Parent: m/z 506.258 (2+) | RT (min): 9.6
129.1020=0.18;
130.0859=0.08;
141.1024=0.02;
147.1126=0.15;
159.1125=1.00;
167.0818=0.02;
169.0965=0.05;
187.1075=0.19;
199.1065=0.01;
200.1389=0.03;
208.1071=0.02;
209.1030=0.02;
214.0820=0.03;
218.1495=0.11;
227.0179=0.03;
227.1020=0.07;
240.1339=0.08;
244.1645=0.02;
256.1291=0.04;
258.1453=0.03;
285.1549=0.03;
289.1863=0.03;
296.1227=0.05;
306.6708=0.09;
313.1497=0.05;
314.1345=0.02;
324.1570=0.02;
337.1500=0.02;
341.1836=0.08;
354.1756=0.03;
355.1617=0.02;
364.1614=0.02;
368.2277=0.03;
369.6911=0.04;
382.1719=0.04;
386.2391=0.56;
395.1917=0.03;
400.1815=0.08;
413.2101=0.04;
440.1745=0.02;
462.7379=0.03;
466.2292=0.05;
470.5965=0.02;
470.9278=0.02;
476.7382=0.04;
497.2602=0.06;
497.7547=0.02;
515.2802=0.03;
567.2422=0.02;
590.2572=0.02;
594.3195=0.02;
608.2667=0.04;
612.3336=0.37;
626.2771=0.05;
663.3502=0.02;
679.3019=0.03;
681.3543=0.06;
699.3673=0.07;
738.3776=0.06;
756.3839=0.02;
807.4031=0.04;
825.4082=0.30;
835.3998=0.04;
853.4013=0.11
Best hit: SVSGS[Dehydrated]PEPAAK
Certainty: leaning
Other contenders: SVS[Dehydrated]GSPEPAAK (doubtful)
From protein: Serine/arginine repetitive matrix protein 1 (SRRM1, Q8IYB3); Taxon: Homo sapiens
Ions assigned, taking the likeliest candidate: 129.1020: y1-H2O | 130.0859: y1-NH3 | 147.1126: y1 | 159.1125: a2 | 167.0818: internal-S[Dehydrated]P | 169.0965: b2-H2O | 187.1075: b2 | 199.1065: internal-PE-CO | 200.1389: y2-H2O | 214.0820: internal-SGS[Dehydrated] | 218.1495: y2 | 227.1020: internal-PE | 240.1339: internal-PAA | 256.1291: b3-H2O | 258.1453: y5++ | 289.1863: y3 | 296.1227: internal-S[Dehydrated]PE | 306.6708: y6++ | 313.1497: b4-H2O | 324.1570: internal-PEP | 341.1836: y7++ | 368.2277: y4-H2O | 369.6911: y8++ | 382.1719: b5-H2O | 386.2391: y4 | 395.1917: internal-PEPA | 400.1815: b5 | 413.2101: y9++ | 462.7379: y10++ | 466.2292: internal-PEPAA | 515.2802: y5 | 594.3195: y6-H2O | 608.2667: b7-H2O | 612.3336: y6 | 626.2771: b7 | 663.3502: y7-H2O | 681.3543: y7 | 738.3776: y8 | 807.4031: y9-H2O | 825.4082: y9

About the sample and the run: The biological source of the sample is Homo sapiens. Enzyme: trypsin. Acquisition details: instrument Orbitrap Exploris 480, fragmentation HCD.